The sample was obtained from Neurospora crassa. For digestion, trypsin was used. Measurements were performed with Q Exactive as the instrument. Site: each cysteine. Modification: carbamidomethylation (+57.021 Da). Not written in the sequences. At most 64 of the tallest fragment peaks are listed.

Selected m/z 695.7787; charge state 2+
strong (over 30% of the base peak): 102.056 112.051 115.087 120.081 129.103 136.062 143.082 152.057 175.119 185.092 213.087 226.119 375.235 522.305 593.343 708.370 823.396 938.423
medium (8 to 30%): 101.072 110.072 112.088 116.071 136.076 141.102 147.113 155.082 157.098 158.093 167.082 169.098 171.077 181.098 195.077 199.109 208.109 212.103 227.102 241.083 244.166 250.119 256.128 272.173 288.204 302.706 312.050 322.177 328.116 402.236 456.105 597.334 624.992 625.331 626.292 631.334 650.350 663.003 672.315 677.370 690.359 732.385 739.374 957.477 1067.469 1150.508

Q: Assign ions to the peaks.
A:
imm(E) 102.056
imm(R-NH3) 112.088
a2 115.087
imm(F) 120.081
b2 143.082
y1-NH3 158.093
y1 175.119
b3-H3PO4 226.119
y2 288.204
y3 375.235
y4 522.305
y5 593.343
y6-H2O 690.359
y6 708.370
y7 823.396
y8 938.423
y9 1067.469
y10-H3PO4 1150.508

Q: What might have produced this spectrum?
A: AAT(+79.97)EDDDAFSIR
Conf.: almost certain, 99%
Other candidates: -

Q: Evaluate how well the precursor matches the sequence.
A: We calculate m/z 695.7798, so the error is -1.5 ppm.

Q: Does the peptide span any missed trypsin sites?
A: None were missed.

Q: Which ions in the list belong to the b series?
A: b2.